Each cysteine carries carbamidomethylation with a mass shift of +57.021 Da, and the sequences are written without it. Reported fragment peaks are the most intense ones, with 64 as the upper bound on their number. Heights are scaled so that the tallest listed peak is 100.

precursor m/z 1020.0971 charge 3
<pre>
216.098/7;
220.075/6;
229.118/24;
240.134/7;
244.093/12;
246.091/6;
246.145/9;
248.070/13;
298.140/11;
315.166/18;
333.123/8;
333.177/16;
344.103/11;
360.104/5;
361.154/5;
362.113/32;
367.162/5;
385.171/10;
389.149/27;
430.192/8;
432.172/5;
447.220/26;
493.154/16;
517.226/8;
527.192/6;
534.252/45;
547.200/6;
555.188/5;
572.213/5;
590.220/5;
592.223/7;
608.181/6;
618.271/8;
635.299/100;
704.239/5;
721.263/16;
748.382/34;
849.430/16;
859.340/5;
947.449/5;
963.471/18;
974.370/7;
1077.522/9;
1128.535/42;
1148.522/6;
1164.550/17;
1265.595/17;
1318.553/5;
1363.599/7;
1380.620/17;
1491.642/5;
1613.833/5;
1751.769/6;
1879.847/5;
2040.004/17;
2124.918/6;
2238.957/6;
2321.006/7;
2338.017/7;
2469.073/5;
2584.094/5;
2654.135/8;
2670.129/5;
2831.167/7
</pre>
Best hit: DICSNMVDDEKNEQDTSNNTITSNEGK (prob. 0.99)
PTMs: only the fixed ones
Elemental formula: C118H192N36O55S2
Calculated monoisotopic mass: 3057.2775 Da
Share of listed intensity explained: 77%
Bond coverage: 18 of 26
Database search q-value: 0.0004
Measured neutral mass: 3057.269 Da
Fragment annotation: 333.177 y3 +EGK, 447.220 y4 +N, 534.252 y5 +S, 635.299 y6 +T, 748.382 y7 +I, 849.430 y8 +T, 963.471 y9 +N, 1077.522 y10 +N, 1164.550 y11 +S, 1265.595 y12 +T, 1380.620 y13 +D, 1751.769 y16 +NEQ, 1879.847 y17 +K, 2238.957 y20 +DDE, 2338.017 y21 +V, 2469.073 y22 +M, 2670.129 y24 +SN, 229.118 b2 +DI, 389.149 b3 +C, 590.220 b5 +SN, 721.263 b6 +M, 315.166 y3-H2O, 430.192 y4-NH3, 517.226 y5-NH3, 618.271 y6-NH3, 1363.599 y13-NH3, 1491.642 y14-NH3, 2321.006 y21-NH3, 572.213 b5-H2O, 704.239 b6-NH3, 361.154 a3, 216.098 int NT, 220.075 int CS-CO, 244.093 int NE, 246.091 int NM, 248.070 int CS, 333.123 int SNM, 344.103 int CSN-H2O, 360.104 int DDE, 362.113 int CSN, 432.172 int QDTS, 493.154 int CSNM

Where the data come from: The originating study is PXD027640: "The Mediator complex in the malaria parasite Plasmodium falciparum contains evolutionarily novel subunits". The sample derives from Plasmodium falciparum 3D7. Conditions of this sample: strain: 3D7; genotype: PfMed31 HA-tagged; treatment: bait: PfMed31-HA. Enzyme: trypsin. Measured on Q Exactive.